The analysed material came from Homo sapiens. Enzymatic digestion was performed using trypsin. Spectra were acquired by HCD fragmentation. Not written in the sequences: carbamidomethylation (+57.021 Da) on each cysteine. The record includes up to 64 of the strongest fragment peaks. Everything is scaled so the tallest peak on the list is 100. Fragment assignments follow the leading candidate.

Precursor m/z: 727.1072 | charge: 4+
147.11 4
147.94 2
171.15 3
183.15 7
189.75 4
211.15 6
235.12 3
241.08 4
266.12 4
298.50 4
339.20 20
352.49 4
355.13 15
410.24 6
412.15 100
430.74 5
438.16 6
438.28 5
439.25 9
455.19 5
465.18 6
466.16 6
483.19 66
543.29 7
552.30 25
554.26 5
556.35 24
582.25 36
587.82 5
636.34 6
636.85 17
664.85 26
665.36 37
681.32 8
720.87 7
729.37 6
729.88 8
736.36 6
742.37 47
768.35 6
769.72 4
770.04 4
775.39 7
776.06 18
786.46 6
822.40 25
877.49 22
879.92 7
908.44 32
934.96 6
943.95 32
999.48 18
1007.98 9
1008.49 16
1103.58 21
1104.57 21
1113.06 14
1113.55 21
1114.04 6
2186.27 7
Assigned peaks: 147.11: y1 +K | 556.35: y5 | 877.49: y8 +PHS | 439.25: y8²⁺ | 1103.58: y10 +PE | 552.30: y10²⁺ | 587.82: y11²⁺ +A | 636.34: y12²⁺ +P | 664.85: y13²⁺ +G | 729.37: y14²⁺ +E | 822.40: y16²⁺ +GE | 879.92: y17²⁺ +D | 908.44: y18²⁺ +G | 943.95: y19²⁺ +A | 1007.98: y20²⁺ +Q | 1113.06: y22²⁺ +PL | 742.37: y22³⁺ | 775.39: y23³⁺ +V | 241.08: b2 +(pyro)-QE | 355.13: b3 +N | 412.15: b4 +G | 483.19: b5 +A | 582.25: b6 +V | 681.32: b7 +V | 543.29: y10-H2O²⁺ | 720.87: y14-NH3²⁺ | 934.96: y19-H2O²⁺ | 999.48: y20-NH3²⁺ | 465.18: b5-H2O | 466.16: b5-NH3 | 455.19: a5 | 554.26: a6 | 183.15: internal PL-CO | 211.15: internal PL | 235.12: internal PH | 339.20: internal PLQ | 410.24: internal PLQA | 665.36: y13²⁺ 13C | 729.88: y14²⁺ 13C | 1008.49: y20²⁺ 13C | 1113.55: y22²⁺ 13C
Proposed peptides: {"(pyro)-QENGAVVPLQAGDGEEGPAPEPHSPPSKK": "confident"}
Modified residues: cyclisation to pyroglutamate on the N-terminus
Elemental formula: C125H193N35O45
Monoisotopic mass: 2904.3890 Da
Precursor mass error: +3.7 ppm
Protein's organism: Homo sapiens
Neutral mass: 2904.400 Da